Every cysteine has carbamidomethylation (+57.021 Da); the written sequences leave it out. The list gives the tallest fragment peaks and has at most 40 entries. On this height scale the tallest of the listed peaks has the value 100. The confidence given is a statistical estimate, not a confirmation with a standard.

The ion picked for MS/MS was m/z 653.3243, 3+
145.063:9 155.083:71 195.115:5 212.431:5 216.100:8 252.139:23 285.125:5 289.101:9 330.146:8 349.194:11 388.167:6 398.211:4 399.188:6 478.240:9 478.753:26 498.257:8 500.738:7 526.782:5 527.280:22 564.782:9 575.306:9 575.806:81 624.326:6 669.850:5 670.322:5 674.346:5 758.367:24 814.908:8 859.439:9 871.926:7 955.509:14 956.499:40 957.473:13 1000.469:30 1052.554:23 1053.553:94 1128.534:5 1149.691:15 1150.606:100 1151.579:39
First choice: SGANICQVKPNDQHFSR
Confidence in the match: probable, 90%
Modifications: only the fixed ones | Elemental formula: C81H128N28O27S | Cleavages seen: 7 of 16 | Cleavage: one end was not made by the enzyme | Residues the ladder does not order: S1-G2, C6-V8, P10-D12, Q13-R17
Ion assignments: {"b2": 145.063, "b3": 216.100, "b4": 330.146, "NIC internal": 388.167, "y8++": 500.738, "y9++": 564.782, "y11-NH3++": 669.850, "y5": 674.346, "y12++": 758.367, "y13++": 814.908, "y14++": 871.926, "y8": 1000.469, "b11-H2O": 1151.579}

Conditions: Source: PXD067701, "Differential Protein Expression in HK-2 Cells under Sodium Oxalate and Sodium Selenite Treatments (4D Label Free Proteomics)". Organism: Homo sapiens. Conditions of this sample: strain: HK-2; material: cells. Peptides were generated by digestion with trypsin. Measured on Q Exactive (HCD).